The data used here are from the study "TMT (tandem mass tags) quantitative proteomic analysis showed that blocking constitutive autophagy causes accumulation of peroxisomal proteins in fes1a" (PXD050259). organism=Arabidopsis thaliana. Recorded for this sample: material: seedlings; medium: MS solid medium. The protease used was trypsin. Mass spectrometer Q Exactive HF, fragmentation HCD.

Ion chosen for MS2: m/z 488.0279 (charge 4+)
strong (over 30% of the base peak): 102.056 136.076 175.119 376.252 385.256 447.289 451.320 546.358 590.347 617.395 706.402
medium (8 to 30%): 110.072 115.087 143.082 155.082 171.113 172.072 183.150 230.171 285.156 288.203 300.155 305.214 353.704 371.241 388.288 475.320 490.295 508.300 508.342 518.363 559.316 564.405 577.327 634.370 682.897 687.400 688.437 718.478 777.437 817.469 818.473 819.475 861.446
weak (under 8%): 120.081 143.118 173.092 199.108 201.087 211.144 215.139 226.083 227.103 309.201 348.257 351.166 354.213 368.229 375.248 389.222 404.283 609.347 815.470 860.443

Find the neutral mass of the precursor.
Multiplying (m/z − 1.00728) by 4 gives a neutral mass of 1948.082 Da.

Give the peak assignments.
102.06 E immonium, 110.07 H immonium, 175.12 y1, 285.16 NGL internal, 305.21 intact tag, 348.26 a1, 353.70 y6(2+), 354.21 y3-NH3, 371.24 y3, 376.25 b1, 389.22 y7(2+), 447.29 b2, 508.30 y4, 518.36 a3, 546.36 b3, 609.35 y5, 617.40 b4, 688.44 b5, 706.40 y6, 777.44 y7

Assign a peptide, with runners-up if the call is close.
(tmtpro)-AAVAAAENGLAPTHPVR [99%]

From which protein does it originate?
14-3-3-like protein GF14 epsilon (GRF10, P48347), residues 155 to 171 (shared; other genes: 2).

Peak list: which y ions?
y1, y3, y4, y5, y6 and y7.

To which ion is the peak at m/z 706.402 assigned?
mz=706.402; ion=y6; description=the last 6 residues (PTHPVR), charge 1+